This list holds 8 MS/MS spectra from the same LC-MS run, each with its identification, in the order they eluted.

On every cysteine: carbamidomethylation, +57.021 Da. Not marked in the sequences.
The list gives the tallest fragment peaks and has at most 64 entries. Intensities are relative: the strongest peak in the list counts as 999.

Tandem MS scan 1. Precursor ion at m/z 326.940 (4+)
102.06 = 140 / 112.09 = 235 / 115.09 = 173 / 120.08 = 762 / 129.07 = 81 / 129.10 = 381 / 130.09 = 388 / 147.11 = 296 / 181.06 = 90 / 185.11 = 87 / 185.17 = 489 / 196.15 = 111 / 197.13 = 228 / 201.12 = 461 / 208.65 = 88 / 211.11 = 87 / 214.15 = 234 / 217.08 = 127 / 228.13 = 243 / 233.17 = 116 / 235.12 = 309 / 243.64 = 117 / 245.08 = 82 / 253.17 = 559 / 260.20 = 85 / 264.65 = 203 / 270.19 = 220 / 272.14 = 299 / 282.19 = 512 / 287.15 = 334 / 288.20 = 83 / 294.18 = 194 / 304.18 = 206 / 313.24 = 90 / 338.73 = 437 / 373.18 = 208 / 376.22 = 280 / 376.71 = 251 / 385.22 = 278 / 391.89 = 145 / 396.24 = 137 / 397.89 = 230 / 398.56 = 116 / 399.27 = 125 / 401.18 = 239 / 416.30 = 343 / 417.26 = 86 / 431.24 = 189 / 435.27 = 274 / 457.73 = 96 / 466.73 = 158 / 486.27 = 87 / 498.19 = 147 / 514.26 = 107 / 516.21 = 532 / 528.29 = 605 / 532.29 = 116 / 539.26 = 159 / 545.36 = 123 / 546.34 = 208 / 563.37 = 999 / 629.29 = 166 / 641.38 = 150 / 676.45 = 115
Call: LRDEDLFRLK 99%
Modified residues: none | Elemental formula: C58H97N17O17 | Explained intensity: 52%
Peak identities:
102.06 = 140 <immonium E> / 112.09 = 235 <immonium R-NH3> / 115.09 = 173 <?> / 120.08 = 762 <immonium F> / 129.07 = 81 <?> / 129.10 = 381 <y1-H2O> / 130.09 = 388 <y1-NH3> / 147.11 = 296 <y1> / 181.06 = 90 <?> / 185.11 = 87 <?> / 185.17 = 489 <?> / 196.15 = 111 <?> / 197.13 = 228 <?> / 201.12 = 461 <?> / 208.65 = 88 <y3 2+> / 211.11 = 87 <?> / 214.15 = 234 <?> / 217.08 = 127 <?> / 228.13 = 243 <?> / 233.17 = 116 <?> / 235.12 = 309 <?> / 243.64 = 117 <?> / 245.08 = 82 <?> / 253.17 = 559 <b2-NH3> / 260.20 = 85 <y2> / 264.65 = 203 <?> / 270.19 = 220 <b2> / 272.14 = 299 <?> / 282.19 = 512 <y4 2+> / 287.15 = 334 <?> / 288.20 = 83 <?> / 294.18 = 194 <?> / 304.18 = 206 <?> / 313.24 = 90 <?> / 338.73 = 437 <y5 2+> / 373.18 = 208 <?> / 376.22 = 280 <?> / 376.71 = 251 <?> / 385.22 = 278 <b3> / 391.89 = 145 <?> / 396.24 = 137 <y6 2+> / 397.89 = 230 <y9 3+> / 398.56 = 116 <?> / 399.27 = 125 <y3-NH3> / 401.18 = 239 <internal RDE> / 416.30 = 343 <y3> / 417.26 = 86 <?> / 431.24 = 189 <?> / 435.27 = 274 <?> / 457.73 = 96 <?> / 466.73 = 158 <?> / 486.27 = 87 <a4> / 498.19 = 147 <?> / 514.26 = 107 <b4> / 516.21 = 532 <internal RDED> / 528.29 = 605 <?> / 532.29 = 116 <internal DLFR> / 539.26 = 159 <?> / 545.36 = 123 <y4-H2O> / 546.34 = 208 <y4-NH3> / 563.37 = 999 <y4> / 629.29 = 166 <b5> / 641.38 = 150 <?> / 676.45 = 115 <y5>

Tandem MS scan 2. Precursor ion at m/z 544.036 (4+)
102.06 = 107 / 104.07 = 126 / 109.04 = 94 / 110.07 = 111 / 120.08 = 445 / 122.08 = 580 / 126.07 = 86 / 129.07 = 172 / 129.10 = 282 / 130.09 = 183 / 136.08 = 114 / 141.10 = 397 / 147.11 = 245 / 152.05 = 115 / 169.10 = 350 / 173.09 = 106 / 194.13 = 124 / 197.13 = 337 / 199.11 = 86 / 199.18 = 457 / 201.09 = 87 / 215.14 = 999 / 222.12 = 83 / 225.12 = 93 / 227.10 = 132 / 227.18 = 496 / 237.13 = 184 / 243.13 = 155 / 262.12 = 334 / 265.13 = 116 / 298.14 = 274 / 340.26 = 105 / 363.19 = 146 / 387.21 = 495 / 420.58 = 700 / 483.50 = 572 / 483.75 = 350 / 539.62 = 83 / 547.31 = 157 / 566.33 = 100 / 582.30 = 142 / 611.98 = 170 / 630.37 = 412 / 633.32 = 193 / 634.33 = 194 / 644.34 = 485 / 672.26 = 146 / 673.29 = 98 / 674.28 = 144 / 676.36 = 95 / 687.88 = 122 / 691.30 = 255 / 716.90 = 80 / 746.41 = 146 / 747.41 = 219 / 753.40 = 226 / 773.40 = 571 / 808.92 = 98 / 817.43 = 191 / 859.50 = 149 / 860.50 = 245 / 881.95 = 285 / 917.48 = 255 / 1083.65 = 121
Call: EIPAEQMDFRANLQRQVK 90%
Modified residues: none | Elemental formula: C93H153N29O29S | Explained intensity: 45%
Peak identities:
102.06 = 107 <a1> / 104.07 = 126 <?> / 109.04 = 94 <?> / 110.07 = 111 <?> / 120.08 = 445 <immonium F> / 122.08 = 580 <?> / 126.07 = 86 <?> / 129.07 = 172 <?> / 129.10 = 282 <y1-H2O> / 130.09 = 183 <y1-NH3> / 136.08 = 114 <?> / 141.10 = 397 <?> / 147.11 = 245 <y1> / 152.05 = 115 <?> / 169.10 = 350 <?> / 173.09 = 106 <?> / 194.13 = 124 <?> / 197.13 = 337 <?> / 199.11 = 86 <?> / 199.18 = 457 <?> / 201.09 = 87 <?> / 215.14 = 999 <a2> / 222.12 = 83 <?> / 225.12 = 93 <b2-H2O> / 227.10 = 132 <?> / 227.18 = 496 <?> / 237.13 = 184 <?> / 243.13 = 155 <b2> / 262.12 = 334 <?> / 265.13 = 116 <?> / 298.14 = 274 <internal PAE> / 340.26 = 105 <?> / 363.19 = 146 <?> / 387.21 = 495 <?> / 420.58 = 700 <y10 3+> / 483.50 = 572 <y16 4+> / 483.75 = 350 <y16 4+ iso1> / 539.62 = 83 <?> / 547.31 = 157 <?> / 566.33 = 100 <?> / 582.30 = 142 <?> / 611.98 = 170 <y15 3+> / 630.37 = 412 <y10 2+> / 633.32 = 193 <?> / 634.33 = 194 <?> / 644.34 = 485 <y16 3+> / 672.26 = 146 <internal PAEQMD> / 673.29 = 98 <?> / 674.28 = 144 <?> / 676.36 = 95 <?> / 687.88 = 122 <y11 2+> / 691.30 = 255 <?> / 716.90 = 80 <?> / 746.41 = 146 <?> / 747.41 = 219 <?> / 753.40 = 226 <y12 2+> / 773.40 = 571 <?> / 808.92 = 98 <y13-NH3 2+> / 817.43 = 191 <y13 2+> / 859.50 = 149 <?> / 860.50 = 245 <?> / 881.95 = 285 <y14 2+> / 917.48 = 255 <y15 2+> / 1083.65 = 121 <?>

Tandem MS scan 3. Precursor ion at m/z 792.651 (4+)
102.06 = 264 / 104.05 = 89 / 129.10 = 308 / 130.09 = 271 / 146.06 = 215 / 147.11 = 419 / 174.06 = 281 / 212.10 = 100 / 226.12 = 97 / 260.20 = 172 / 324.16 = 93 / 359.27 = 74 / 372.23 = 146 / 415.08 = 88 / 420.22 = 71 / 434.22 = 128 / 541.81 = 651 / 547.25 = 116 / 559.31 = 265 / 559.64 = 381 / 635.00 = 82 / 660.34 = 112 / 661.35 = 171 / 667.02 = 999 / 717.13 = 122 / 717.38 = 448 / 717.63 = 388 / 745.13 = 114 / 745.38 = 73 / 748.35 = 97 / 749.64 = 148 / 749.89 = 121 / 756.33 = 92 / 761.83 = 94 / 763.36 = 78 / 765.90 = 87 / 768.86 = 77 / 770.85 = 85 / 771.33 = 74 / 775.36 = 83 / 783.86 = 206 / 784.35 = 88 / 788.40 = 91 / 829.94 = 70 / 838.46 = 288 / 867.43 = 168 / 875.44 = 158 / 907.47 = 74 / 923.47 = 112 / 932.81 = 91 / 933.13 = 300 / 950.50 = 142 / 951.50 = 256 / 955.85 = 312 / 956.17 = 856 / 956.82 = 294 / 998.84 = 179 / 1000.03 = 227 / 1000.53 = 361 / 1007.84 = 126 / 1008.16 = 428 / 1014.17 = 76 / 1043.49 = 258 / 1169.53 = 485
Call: [Acetyl]-MEPAERAGVGEPPEPGGRPEPGPRGFVPQK 90%
Modified residues: acetylation on the N-terminus | Elemental formula: C138H215N41O43S | Explained intensity: 60%
Peak identities:
102.06 = 264 <immonium E> / 104.05 = 89 <immonium M> / 129.10 = 308 <y1-H2O> / 130.09 = 271 <y1-NH3> / 146.06 = 215 <a1> / 147.11 = 419 <y1> / 174.06 = 281 <b1> / 212.10 = 100 <internal PGG> / 226.12 = 97 <internal PQ> / 260.20 = 172 <?> / 324.16 = 93 <internal EPP> / 359.27 = 74 <?> / 372.23 = 146 <y3> / 415.08 = 88 <?> / 420.22 = 71 <?> / 434.22 = 128 <?> / 541.81 = 651 <y10 2+> / 547.25 = 116 <?> / 559.31 = 265 <y16 3+> / 559.64 = 381 <y16 3+ iso1> / 635.00 = 82 <?> / 660.34 = 112 <?> / 661.35 = 171 <?> / 667.02 = 999 <y19 3+> / 717.13 = 122 <y28 4+> / 717.38 = 448 <?> / 717.63 = 388 <?> / 745.13 = 114 <?> / 745.38 = 73 <?> / 748.35 = 97 <?> / 749.64 = 148 <?> / 749.89 = 121 <?> / 756.33 = 92 <b6> / 761.83 = 94 <?> / 763.36 = 78 <?> / 765.90 = 87 <?> / 768.86 = 77 <?> / 770.85 = 85 <?> / 771.33 = 74 <?> / 775.36 = 83 <?> / 783.86 = 206 <?> / 784.35 = 88 <?> / 788.40 = 91 <precursor-NH3 4+> / 829.94 = 70 <y16-NH3 2+> / 838.46 = 288 <y16 2+> / 867.43 = 168 <?> / 875.44 = 158 <?> / 907.47 = 74 <?> / 923.47 = 112 <y27 3+> / 932.81 = 91 <b27 3+> / 933.13 = 300 <?> / 950.50 = 142 <?> / 951.50 = 256 <y18 2+> / 955.85 = 312 <y28 3+> / 956.17 = 856 <?> / 956.82 = 294 <?> / 998.84 = 179 <y29 3+> / 1000.03 = 227 <y19 2+> / 1000.53 = 361 <y19 2+ iso1> / 1007.84 = 126 <b29 3+> / 1008.16 = 428 <b29 3+ iso1> / 1014.17 = 76 <?> / 1043.49 = 258 <b20 2+> / 1169.53 = 485 <b11>

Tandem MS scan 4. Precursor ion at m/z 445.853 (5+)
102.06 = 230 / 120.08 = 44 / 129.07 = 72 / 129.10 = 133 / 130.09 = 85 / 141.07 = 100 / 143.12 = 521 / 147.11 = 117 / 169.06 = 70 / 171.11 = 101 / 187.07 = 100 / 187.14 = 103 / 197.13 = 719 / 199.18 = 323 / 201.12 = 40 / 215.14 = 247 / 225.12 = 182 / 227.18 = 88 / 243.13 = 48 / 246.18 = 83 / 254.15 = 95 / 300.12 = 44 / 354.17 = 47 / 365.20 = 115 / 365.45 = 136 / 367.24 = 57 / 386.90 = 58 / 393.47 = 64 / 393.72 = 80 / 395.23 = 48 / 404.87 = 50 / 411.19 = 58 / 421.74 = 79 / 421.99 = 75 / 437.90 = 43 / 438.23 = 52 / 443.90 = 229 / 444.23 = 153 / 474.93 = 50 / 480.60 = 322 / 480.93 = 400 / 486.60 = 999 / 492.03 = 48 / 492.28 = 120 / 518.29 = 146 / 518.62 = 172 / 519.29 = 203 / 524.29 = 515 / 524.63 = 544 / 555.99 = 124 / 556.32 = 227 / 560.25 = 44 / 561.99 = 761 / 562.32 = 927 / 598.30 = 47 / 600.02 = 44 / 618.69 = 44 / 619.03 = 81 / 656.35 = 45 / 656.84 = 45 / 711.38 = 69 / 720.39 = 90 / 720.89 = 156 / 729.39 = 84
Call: ELEGILLPSDRDRLRSEVK 90%
Modified residues: none | Elemental formula: C95H165N29O32 | Explained intensity: 49%
Peak identities:
102.06 = 230 <a1> / 120.08 = 44 <?> / 129.07 = 72 <?> / 129.10 = 133 <y1-H2O> / 130.09 = 85 <y1-NH3> / 141.07 = 100 <?> / 143.12 = 521 <?> / 147.11 = 117 <y1> / 169.06 = 70 <?> / 171.11 = 101 <?> / 187.07 = 100 <?> / 187.14 = 103 <?> / 197.13 = 719 <?> / 199.18 = 323 <?> / 201.12 = 40 <?> / 215.14 = 247 <a2> / 225.12 = 182 <b2-H2O> / 227.18 = 88 <?> / 243.13 = 48 <b2> / 246.18 = 83 <y2> / 254.15 = 95 <?> / 300.12 = 44 <internal PSD> / 354.17 = 47 <b3-H2O> / 365.20 = 115 <?> / 365.45 = 136 <?> / 367.24 = 57 <?> / 386.90 = 58 <y9 3+> / 393.47 = 64 <?> / 393.72 = 80 <?> / 395.23 = 48 <?> / 404.87 = 50 <?> / 411.19 = 58 <b4-H2O> / 421.74 = 79 <?> / 421.99 = 75 <?> / 437.90 = 43 <?> / 438.23 = 52 <?> / 443.90 = 229 <?> / 444.23 = 153 <?> / 474.93 = 50 <?> / 480.60 = 322 <?> / 480.93 = 400 <?> / 486.60 = 999 <y12 3+> / 492.03 = 48 <?> / 492.28 = 120 <?> / 518.29 = 146 <?> / 518.62 = 172 <?> / 519.29 = 203 <?> / 524.29 = 515 <y13 3+> / 524.63 = 544 <y13 3+ iso1> / 555.99 = 124 <?> / 556.32 = 227 <?> / 560.25 = 44 <?> / 561.99 = 761 <y14 3+> / 562.32 = 927 <y14 3+ iso1> / 598.30 = 47 <?> / 600.02 = 44 <?> / 618.69 = 44 <y16 3+> / 619.03 = 81 <y16 3+ iso1> / 656.35 = 45 <?> / 656.84 = 45 <?> / 711.38 = 69 <?> / 720.39 = 90 <y12-H2O 2+> / 720.89 = 156 <y12-NH3 2+> / 729.39 = 84 <y12 2+>

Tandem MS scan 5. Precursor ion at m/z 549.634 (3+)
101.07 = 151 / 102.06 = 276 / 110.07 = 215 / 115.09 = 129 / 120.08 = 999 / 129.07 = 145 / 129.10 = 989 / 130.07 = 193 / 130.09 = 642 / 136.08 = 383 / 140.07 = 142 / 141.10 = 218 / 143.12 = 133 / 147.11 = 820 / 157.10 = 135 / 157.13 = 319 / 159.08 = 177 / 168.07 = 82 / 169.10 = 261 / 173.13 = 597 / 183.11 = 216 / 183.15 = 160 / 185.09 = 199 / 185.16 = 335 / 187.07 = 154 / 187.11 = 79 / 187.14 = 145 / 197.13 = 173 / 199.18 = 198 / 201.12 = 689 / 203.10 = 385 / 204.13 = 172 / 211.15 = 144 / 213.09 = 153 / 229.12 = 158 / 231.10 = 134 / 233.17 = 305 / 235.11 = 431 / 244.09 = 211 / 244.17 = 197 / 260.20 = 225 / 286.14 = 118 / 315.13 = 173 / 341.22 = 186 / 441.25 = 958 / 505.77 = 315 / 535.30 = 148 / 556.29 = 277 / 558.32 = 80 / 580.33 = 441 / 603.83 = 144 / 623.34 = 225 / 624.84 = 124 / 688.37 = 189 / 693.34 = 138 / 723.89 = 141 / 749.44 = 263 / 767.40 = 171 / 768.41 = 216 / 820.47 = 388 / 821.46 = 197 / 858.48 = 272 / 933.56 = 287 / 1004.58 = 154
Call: ISAGADQALATLTMRK 99%
Modified residues: none | Elemental formula: C69H123N21O23S | Explained intensity: 37%
Peak identities:
101.07 = 151 <immonium Q> / 102.06 = 276 <?> / 110.07 = 215 <?> / 115.09 = 129 <?> / 120.08 = 999 <?> / 129.07 = 145 <?> / 129.10 = 989 <y1-H2O> / 130.07 = 193 <?> / 130.09 = 642 <y1-NH3> / 136.08 = 383 <?> / 140.07 = 142 <?> / 141.10 = 218 <?> / 143.12 = 133 <?> / 147.11 = 820 <y1> / 157.10 = 135 <?> / 157.13 = 319 <?> / 159.08 = 177 <?> / 168.07 = 82 <?> / 169.10 = 261 <?> / 173.13 = 597 <a2> / 183.11 = 216 <b2-H2O> / 183.15 = 160 <?> / 185.09 = 199 <?> / 185.16 = 335 <?> / 187.07 = 154 <?> / 187.11 = 79 <?> / 187.14 = 145 <?> / 197.13 = 173 <?> / 199.18 = 198 <?> / 201.12 = 689 <b2> / 203.10 = 385 <?> / 204.13 = 172 <?> / 211.15 = 144 <?> / 213.09 = 153 <?> / 229.12 = 158 <?> / 231.10 = 134 <?> / 233.17 = 305 <?> / 235.11 = 431 <?> / 244.09 = 211 <internal GAD> / 244.17 = 197 <a3> / 260.20 = 225 <?> / 286.14 = 118 <?> / 315.13 = 173 <internal ADQ> / 341.22 = 186 <?> / 441.25 = 958 <?> / 505.77 = 315 <?> / 535.30 = 148 <y4> / 556.29 = 277 <?> / 558.32 = 80 <y10-NH3 2+> / 580.33 = 441 <?> / 603.83 = 144 <?> / 623.34 = 225 <?> / 624.84 = 124 <?> / 688.37 = 189 <y13 2+> / 693.34 = 138 <?> / 723.89 = 141 <y14 2+> / 749.44 = 263 <y6> / 767.40 = 171 <y15 2+> / 768.41 = 216 <?> / 820.47 = 388 <y7> / 821.46 = 197 <?> / 858.48 = 272 <?> / 933.56 = 287 <y8> / 1004.58 = 154 <y9>

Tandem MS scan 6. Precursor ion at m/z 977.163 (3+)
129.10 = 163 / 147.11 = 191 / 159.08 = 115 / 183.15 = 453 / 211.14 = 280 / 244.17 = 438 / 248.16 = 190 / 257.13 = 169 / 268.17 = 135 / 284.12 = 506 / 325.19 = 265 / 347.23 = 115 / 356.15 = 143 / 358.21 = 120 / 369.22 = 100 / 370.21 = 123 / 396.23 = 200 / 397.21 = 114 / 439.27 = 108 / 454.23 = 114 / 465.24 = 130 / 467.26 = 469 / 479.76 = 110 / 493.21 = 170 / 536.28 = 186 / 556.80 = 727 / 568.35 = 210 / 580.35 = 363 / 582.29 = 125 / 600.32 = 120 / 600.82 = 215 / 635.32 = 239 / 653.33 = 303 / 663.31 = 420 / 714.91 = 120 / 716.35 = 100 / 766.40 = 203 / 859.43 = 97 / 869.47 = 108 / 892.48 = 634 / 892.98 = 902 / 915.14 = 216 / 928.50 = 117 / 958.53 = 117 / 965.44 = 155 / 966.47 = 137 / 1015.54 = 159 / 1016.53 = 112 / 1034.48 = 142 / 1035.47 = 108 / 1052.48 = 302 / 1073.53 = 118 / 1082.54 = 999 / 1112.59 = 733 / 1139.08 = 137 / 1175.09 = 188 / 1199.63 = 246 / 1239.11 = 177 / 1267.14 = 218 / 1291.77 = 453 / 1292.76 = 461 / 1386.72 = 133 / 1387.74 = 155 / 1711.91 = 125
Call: DAPLGGAAIPGGHQSGSSGLSPGPSGQELVTK 90%
Modified residues: none | Elemental formula: C124H201N37O45 | Explained intensity: 49%
Peak identities:
129.10 = 163 <y1-H2O> / 147.11 = 191 <y1> / 159.08 = 115 <a2> / 183.15 = 453 <?> / 211.14 = 280 <?> / 244.17 = 438 <?> / 248.16 = 190 <y2> / 257.13 = 169 <internal GGAA> / 268.17 = 135 <internal PLG> / 284.12 = 506 <b3> / 325.19 = 265 <internal PLGG> / 347.23 = 115 <y3> / 356.15 = 143 <?> / 358.21 = 120 <?> / 369.22 = 100 <a4> / 370.21 = 123 <?> / 396.23 = 200 <internal PLGGA> / 397.21 = 114 <b4> / 439.27 = 108 <?> / 454.23 = 114 <b5> / 465.24 = 130 <?> / 467.26 = 469 <internal PLGGAA> / 479.76 = 110 <y9 2+> / 493.21 = 170 <?> / 536.28 = 186 <?> / 556.80 = 727 <y11 2+> / 568.35 = 210 <?> / 580.35 = 363 <?> / 582.29 = 125 <b7> / 600.32 = 120 <y12 2+> / 600.82 = 215 <?> / 635.32 = 239 <b8-H2O> / 653.33 = 303 <b8> / 663.31 = 420 <?> / 714.91 = 120 <?> / 716.35 = 100 <?> / 766.40 = 203 <b9> / 859.43 = 97 <?> / 869.47 = 108 <?> / 892.48 = 634 <?> / 892.98 = 902 <?> / 915.14 = 216 <y30 3+> / 928.50 = 117 <?> / 958.53 = 117 <y9> / 965.44 = 155 <?> / 966.47 = 137 <?> / 1015.54 = 159 <y10> / 1016.53 = 112 <?> / 1034.48 = 142 <?> / 1035.47 = 108 <?> / 1052.48 = 302 <?> / 1073.53 = 118 <y23-H2O 2+> / 1082.54 = 999 <y23 2+> / 1112.59 = 733 <y11> / 1139.08 = 137 <y24 2+> / 1175.09 = 188 <?> / 1199.63 = 246 <y12> / 1239.11 = 177 <?> / 1267.14 = 218 <y28 2+> / 1291.77 = 453 <?> / 1292.76 = 461 <?> / 1386.72 = 133 <?> / 1387.74 = 155 <?> / 1711.91 = 125 <?>

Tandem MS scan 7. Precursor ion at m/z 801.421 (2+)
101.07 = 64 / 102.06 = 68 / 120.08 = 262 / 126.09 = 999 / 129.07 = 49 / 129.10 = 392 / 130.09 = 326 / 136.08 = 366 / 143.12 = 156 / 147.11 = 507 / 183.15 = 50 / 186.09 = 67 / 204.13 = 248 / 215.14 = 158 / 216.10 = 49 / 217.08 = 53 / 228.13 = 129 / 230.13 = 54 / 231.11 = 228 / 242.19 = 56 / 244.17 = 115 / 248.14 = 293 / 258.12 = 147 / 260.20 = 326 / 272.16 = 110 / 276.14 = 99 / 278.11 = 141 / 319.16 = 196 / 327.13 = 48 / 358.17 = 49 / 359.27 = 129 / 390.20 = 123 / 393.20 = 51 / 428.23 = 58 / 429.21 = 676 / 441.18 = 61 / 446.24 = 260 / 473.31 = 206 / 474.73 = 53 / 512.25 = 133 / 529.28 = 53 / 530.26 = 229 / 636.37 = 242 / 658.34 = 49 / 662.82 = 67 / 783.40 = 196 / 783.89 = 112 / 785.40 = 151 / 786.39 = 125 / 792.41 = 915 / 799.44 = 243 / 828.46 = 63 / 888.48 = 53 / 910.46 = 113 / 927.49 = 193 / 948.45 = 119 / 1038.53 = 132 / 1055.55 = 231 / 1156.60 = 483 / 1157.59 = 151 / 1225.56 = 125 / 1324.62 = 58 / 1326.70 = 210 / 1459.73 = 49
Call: QFK[Acetyl]TQQYYNVLK 98%
Modified residues: acetylation on K3 | Elemental formula: C75H112N18O21 | Explained intensity: 80%
Peak identities:
101.07 = 64 <a1> / 102.06 = 68 <?> / 120.08 = 262 <immonium F> / 126.09 = 999 <immonium K(ac)-NH3> / 129.07 = 49 <?> / 129.10 = 392 <y1-H2O> / 130.09 = 326 <y1-NH3> / 136.08 = 366 <immonium Y> / 143.12 = 156 <immonium K(ac)> / 147.11 = 507 <y1> / 183.15 = 50 <?> / 186.09 = 67 <?> / 204.13 = 248 <?> / 215.14 = 158 <?> / 216.10 = 49 <?> / 217.08 = 53 <?> / 228.13 = 129 <?> / 230.13 = 54 <?> / 231.11 = 228 <?> / 242.19 = 56 <y2-H2O> / 244.17 = 115 <internal K[Acetyl]T-CO> / 248.14 = 293 <a2> / 258.12 = 147 <b2-H2O> / 260.20 = 326 <y2> / 272.16 = 110 <internal K[Acetyl]T> / 276.14 = 99 <b2> / 278.11 = 141 <internal YN> / 319.16 = 196 <?> / 327.13 = 48 <internal YY> / 358.17 = 49 <internal TQQ> / 359.27 = 129 <y3> / 390.20 = 123 <?> / 393.20 = 51 <b6-H2O 2+> / 428.23 = 58 <b3-H2O> / 429.21 = 676 <b3-NH3> / 441.18 = 61 <?> / 446.24 = 260 <b3> / 473.31 = 206 <y4> / 474.73 = 53 <b7-H2O 2+> / 512.25 = 133 <?> / 529.28 = 53 <b4-H2O> / 530.26 = 229 <b4-NH3> / 636.37 = 242 <y5> / 658.34 = 49 <?> / 662.82 = 67 <b10-H2O 2+> / 783.40 = 196 <?> / 783.89 = 112 <?> / 785.40 = 151 <b6-H2O> / 786.39 = 125 <b6-NH3> / 792.41 = 915 <precursor-H2O 2+> / 799.44 = 243 <y6> / 828.46 = 63 <?> / 888.48 = 53 <?> / 910.46 = 113 <y7-NH3> / 927.49 = 193 <y7> / 948.45 = 119 <b7-H2O> / 1038.53 = 132 <y8-NH3> / 1055.55 = 231 <y8> / 1156.60 = 483 <y9> / 1157.59 = 151 <?> / 1225.56 = 125 <b9-H2O> / 1324.62 = 58 <b10-H2O> / 1326.70 = 210 <y10> / 1459.73 = 49 <?>

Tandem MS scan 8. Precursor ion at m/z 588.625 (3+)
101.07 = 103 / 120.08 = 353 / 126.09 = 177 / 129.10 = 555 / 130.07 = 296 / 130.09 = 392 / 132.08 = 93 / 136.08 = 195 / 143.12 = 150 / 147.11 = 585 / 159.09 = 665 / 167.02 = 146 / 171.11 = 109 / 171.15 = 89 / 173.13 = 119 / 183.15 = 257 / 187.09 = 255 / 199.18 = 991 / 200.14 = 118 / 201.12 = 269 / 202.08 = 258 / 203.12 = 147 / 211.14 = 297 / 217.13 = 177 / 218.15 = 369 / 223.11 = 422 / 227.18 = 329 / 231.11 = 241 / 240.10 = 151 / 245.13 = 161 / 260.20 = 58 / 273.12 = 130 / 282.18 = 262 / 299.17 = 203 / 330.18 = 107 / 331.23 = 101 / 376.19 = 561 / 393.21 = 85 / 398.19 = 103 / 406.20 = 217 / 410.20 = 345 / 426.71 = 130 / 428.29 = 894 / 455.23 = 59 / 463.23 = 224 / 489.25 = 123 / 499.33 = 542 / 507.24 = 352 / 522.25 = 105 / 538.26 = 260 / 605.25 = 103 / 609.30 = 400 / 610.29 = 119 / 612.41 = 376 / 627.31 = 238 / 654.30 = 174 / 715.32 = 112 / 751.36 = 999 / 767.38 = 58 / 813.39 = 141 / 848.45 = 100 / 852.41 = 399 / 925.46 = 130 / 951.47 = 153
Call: [Acetyl]-EQKQAWVTPFTSGDK 98%
Modified residues: acetylation on the N-terminus | Elemental formula: C79H118N20O26 | Explained intensity: 43%
Peak identities:
101.07 = 103 <immonium Q> / 120.08 = 353 <immonium F> / 126.09 = 177 <?> / 129.10 = 555 <y1-H2O> / 130.07 = 296 <?> / 130.09 = 392 <y1-NH3> / 132.08 = 93 <?> / 136.08 = 195 <?> / 143.12 = 150 <?> / 147.11 = 585 <y1> / 159.09 = 665 <immonium W> / 167.02 = 146 <?> / 171.11 = 109 <?> / 171.15 = 89 <?> / 173.13 = 119 <?> / 183.15 = 257 <?> / 187.09 = 255 <?> / 199.18 = 991 <?> / 200.14 = 118 <?> / 201.12 = 269 <?> / 202.08 = 258 <?> / 203.12 = 147 <?> / 211.14 = 297 <?> / 217.13 = 177 <?> / 218.15 = 369 <?> / 223.11 = 422 <?> / 227.18 = 329 <?> / 231.11 = 241 <?> / 240.10 = 151 <?> / 245.13 = 161 <?> / 260.20 = 58 <?> / 273.12 = 130 <?> / 282.18 = 262 <?> / 299.17 = 203 <?> / 330.18 = 107 <?> / 331.23 = 101 <?> / 376.19 = 561 <y7 2+> / 393.21 = 85 <?> / 398.19 = 103 <b6-H2O 2+> / 406.20 = 217 <y4> / 410.20 = 345 <b3-H2O> / 426.71 = 130 <y8 2+> / 428.29 = 894 <?> / 455.23 = 59 <?> / 463.23 = 224 <?> / 489.25 = 123 <?> / 499.33 = 542 <?> / 507.24 = 352 <y5> / 522.25 = 105 <?> / 538.26 = 260 <b4-H2O> / 605.25 = 103 <internal PFTSGD> / 609.30 = 400 <b5-H2O> / 610.29 = 119 <?> / 612.41 = 376 <?> / 627.31 = 238 <b5> / 654.30 = 174 <y6> / 715.32 = 112 <?> / 751.36 = 999 <y7> / 767.38 = 58 <?> / 813.39 = 141 <b6> / 848.45 = 100 <?> / 852.41 = 399 <y8> / 925.46 = 130 <?> / 951.47 = 153 <y9>

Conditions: Origin (species): Homo sapiens. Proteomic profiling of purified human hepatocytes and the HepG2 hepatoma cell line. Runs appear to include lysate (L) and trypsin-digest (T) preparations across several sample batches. The sample: method: Q Exactive, LC-MS/MS. The protease used was trypsin. Note that fragmentation was by HCD.